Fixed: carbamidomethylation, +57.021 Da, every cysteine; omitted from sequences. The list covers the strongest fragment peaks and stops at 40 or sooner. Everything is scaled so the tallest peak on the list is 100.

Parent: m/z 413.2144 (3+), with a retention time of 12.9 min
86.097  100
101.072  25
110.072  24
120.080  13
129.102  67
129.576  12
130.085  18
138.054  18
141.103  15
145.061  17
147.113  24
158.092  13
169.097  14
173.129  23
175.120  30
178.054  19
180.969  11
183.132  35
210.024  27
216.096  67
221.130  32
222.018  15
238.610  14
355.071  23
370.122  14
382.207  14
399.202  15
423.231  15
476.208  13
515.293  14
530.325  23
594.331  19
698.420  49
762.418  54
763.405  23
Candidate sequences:
- LSGAM(+15.99)PATAM(+15.99)KK	90%
Chemical formula: C51H92N14O17S2 | Mass error: +0.6 ppm | Share of listed intensity explained: 48% | Bond coverage: 3 of 11 | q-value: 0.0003
Ions assigned: 86.097 -> immonium L/I, 129.102 -> y(1)-H2O, 130.085 -> y(1)-NH3, 147.113 -> y(1), 173.129 -> a(2), 216.096 -> int SGA, 476.208 -> b(5), 594.331 -> y(5), 698.420 -> y(7)-CH4SO, 762.418 -> y(7)

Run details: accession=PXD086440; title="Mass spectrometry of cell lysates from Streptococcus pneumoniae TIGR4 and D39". The study's record names Streptococcus pneumoniae TIGR4 and Streptococcus pneumoniae D39. Sample details: strain: TIGR4; genotype: wild type; material: cell lysate; extract: size-exclusion fractions 4-5, >10 kDa, SDS-PAGE band. The sample was digested using trypsin. The instrument in this experiment was Q Exactive HF.